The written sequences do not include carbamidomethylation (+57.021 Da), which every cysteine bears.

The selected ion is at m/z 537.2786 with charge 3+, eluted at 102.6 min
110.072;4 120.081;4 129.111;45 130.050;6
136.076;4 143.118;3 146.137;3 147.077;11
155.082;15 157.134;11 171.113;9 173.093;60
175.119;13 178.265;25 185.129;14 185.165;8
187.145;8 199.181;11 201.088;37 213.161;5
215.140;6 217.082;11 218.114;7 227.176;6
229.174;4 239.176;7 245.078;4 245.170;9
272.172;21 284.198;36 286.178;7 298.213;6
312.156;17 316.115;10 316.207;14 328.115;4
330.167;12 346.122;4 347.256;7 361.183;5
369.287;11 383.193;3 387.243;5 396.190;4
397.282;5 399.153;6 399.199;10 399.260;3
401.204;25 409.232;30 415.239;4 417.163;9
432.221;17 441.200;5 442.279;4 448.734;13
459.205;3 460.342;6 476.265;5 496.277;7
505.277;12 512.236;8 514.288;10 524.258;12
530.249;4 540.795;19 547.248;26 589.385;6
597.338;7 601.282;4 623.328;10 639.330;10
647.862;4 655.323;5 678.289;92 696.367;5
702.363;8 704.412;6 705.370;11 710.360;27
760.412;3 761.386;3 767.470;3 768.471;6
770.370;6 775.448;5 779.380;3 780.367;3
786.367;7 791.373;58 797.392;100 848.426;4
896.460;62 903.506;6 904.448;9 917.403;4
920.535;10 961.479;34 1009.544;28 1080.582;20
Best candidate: AEDTLALVSSVDHPR
Match confidence: 0.99
PTMs: none; Matched intensity: 52%; Cleavages seen: 13 of 14; Protein match: Probable hydroxypyruvate isomerase protein (RHE_CH02358, Q2K7P8); Residues: 162-176; Protein's organism: Rhizobium etli; Stretches of unproven order: A1-E2
Peaks accounted for:
110.072: H immonium
157.134: internal LA-CO
173.093: a2+
175.119: y1+
185.129: internal LA
185.165: internal LV-CO
187.145: internal TL-CO
201.088: b2+
213.161: internal LV
215.140: internal TL
217.082: internal DT
245.078: internal ED
272.172: y2+
286.178: internal TLA
298.213: internal LAL
312.156: internal DTL-H2O
316.115: b3+
330.167: internal DTL
399.153: b4-H2O+
399.199: y7++
399.260: internal TLAL
401.204: internal DTLA
409.232: y3+
417.163: b4+
448.734: y8++
505.277: y9++
512.236: b5-H2O+
524.258: y4+
530.249: b5+
540.795: y10++
597.338: y11++
601.282: b6+
623.328: y5+
647.862: y12++
705.370: y13++
710.360: y6+
761.386: y14-NH3++
779.380: y7-H2O+
780.367: y7-NH3+
797.392: y7+
896.460: y8+
1009.544: y9+
1080.582: y10+
Likely also present: LGLIMDAGER, charge 2, m/z 537.78; its peaks: b2+ 171.113, b3+ 284.198, y3+ 361.183, b4+ 397.282, y4+ 432.221, y5+ 547.248, y6+ 678.289, y7+ 791.373, y9+ 961.479

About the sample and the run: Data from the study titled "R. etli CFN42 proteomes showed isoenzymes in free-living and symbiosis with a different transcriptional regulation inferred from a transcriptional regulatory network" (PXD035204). Taxonomy: Rhizobium etli CFN 42. Sample details: strain: CFN42; material: free-living cells; setting: free-living culture; time: 6 h growth; medium: minimal medium with ammonium chloride and succinate. Proteolysis was carried out with trypsin. For these measurements the instrument was LTQ and fragmentation was done by HCD.